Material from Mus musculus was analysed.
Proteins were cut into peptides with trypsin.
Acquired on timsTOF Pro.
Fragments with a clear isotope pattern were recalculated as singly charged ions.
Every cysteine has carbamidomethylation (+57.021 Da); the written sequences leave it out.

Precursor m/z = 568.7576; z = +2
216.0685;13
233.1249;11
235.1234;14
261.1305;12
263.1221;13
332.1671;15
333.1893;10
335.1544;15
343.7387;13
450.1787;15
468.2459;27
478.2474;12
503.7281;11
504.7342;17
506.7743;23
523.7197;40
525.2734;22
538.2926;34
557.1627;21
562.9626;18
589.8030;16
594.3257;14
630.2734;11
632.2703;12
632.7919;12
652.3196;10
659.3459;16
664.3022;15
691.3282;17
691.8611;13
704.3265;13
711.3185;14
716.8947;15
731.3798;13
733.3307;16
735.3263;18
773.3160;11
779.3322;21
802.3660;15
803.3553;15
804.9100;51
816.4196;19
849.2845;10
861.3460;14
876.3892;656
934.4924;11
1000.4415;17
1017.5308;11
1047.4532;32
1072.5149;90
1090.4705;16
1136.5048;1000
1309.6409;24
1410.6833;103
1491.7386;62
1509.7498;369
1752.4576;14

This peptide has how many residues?
It has 8 residues.

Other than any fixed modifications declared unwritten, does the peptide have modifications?
Yes, specifically oxidation on M1 and hydroxyisobutyrylation on K5.

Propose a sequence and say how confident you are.
* M[Oxidation]LPDK[hydroxyisobutyryl]DCR (probable, 90%)

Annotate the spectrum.
m/z 335.1544: y2
m/z 450.1787: y3
m/z 664.3022: y4
m/z 779.3322: y5
m/z 876.3892: y6
m/z 261.1305: b2
m/z 802.3660: b6
m/z 1136.5048: prec

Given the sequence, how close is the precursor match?
The theoretical m/z is 568.7574, which gives an error of +0.4 ppm.

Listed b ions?
b2 and b6.